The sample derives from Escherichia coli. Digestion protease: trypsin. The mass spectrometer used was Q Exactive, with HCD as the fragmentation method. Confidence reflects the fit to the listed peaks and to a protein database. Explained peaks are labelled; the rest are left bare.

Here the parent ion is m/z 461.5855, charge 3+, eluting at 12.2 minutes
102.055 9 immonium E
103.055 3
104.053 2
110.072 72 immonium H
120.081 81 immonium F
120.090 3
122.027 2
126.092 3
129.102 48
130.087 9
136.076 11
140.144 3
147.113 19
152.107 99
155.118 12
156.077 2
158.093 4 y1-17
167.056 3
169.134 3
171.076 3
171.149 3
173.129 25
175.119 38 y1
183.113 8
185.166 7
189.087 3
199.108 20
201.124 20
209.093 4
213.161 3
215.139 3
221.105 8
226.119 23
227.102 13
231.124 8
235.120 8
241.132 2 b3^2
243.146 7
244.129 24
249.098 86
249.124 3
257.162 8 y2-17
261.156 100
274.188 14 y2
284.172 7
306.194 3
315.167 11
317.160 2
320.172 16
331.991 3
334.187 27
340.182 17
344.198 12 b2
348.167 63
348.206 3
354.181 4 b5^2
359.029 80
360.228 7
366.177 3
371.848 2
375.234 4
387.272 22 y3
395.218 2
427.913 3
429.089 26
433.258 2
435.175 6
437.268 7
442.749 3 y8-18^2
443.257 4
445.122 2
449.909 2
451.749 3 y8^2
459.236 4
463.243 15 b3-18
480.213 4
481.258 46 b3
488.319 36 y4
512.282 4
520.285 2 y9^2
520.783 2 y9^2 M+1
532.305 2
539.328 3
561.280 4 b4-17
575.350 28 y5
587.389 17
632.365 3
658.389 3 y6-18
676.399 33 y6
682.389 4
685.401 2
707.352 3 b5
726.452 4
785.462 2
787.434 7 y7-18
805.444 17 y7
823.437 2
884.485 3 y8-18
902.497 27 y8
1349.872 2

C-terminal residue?
Arginine (R)

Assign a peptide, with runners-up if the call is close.
FK(+68.03)HPETSTLVR
Confidence: 0.99

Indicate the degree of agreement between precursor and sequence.
Computed m/z 461.5857, giving -0.5 ppm error.

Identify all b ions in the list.
b2, b3 and b5.

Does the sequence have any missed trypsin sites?
None present.